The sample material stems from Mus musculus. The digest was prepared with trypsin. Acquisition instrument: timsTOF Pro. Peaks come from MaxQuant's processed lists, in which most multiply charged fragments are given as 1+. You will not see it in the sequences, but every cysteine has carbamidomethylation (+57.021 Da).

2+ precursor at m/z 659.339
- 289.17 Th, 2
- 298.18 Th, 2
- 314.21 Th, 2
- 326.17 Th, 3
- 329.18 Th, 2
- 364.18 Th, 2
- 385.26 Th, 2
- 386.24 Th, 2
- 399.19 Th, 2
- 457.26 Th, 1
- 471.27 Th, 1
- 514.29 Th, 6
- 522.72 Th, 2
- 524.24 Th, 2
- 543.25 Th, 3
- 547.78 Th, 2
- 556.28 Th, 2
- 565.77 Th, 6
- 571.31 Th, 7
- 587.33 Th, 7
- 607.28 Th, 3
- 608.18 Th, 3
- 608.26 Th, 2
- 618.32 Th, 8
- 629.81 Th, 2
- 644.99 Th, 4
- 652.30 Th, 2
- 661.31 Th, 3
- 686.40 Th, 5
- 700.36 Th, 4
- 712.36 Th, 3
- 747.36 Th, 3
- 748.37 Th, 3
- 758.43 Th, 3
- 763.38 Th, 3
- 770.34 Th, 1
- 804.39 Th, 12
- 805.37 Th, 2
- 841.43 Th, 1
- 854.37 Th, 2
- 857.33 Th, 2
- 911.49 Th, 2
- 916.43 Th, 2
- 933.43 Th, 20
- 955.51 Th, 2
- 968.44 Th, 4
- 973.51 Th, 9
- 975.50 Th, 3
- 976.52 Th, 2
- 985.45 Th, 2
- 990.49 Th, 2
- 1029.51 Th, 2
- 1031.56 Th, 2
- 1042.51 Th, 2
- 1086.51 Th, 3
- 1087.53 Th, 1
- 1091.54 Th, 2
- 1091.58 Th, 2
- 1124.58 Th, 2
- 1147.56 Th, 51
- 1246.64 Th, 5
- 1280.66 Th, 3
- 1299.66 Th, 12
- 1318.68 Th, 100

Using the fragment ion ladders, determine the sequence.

For precursor m/z 659.339 and charge 2+: neutral mass 1316.663 Da.

For the y series, read from the C-terminus and start from water plus a proton (19.018):
y2 289.17: +270.15 = a gap (could be N + R, in either order)
y ion 618.32: +329.15 = an unread stretch
y ion 747.36: +129.04 = E
y ion 804.39: +57.03 = G
y ion 933.43: +129.04 = E
y ion 1147.56: +214.13 = a gap (could be L/I + T, in either order)
y ion 1246.64: +99.08 = V
Step from the final y ion to the whole peptide (MH+): 71.03 = A

b ions, from the N-terminus, starting at a proton (1.007):
b ion 514.29: +513.28 = an unread stretch
b ion 571.31: +57.02 = G
b ion 700.36: +129.05 = E
b ion 916.43: +216.07 = a gap (could be D + T, or E + S, in either order)
b ion 1029.51: +113.08 = L/I
What is left from the last b ion to MH+ less water: 270.15 = a gap (could be N + R, in either order)

These singly charged ions give only part of the sequence: AV(214.13 Da)EGE(216.07 Da)L(270.15 Da). Read L as L or I.

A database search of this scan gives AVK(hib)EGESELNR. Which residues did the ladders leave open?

- K(hib): calculated 214.132, observed 214.13
- SE: calculated 216.075, observed 216.07
- NR: calculated 270.144, observed 270.15
Whole peptide: calculated 1316.657 Da, measured 1316.663.

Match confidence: 0.90
Fragment matches:
- y2+, 289.17
- b4+, 514.29
- y9-NH3++, 565.77
- b5+, 571.31
- y5+, 618.32
- b6+, 700.36
- y6+, 747.36
- y7+, 804.39
- b8+, 916.43
- y8+, 933.43
- b9+, 1029.51
- y9+, 1147.56
- y10+, 1246.64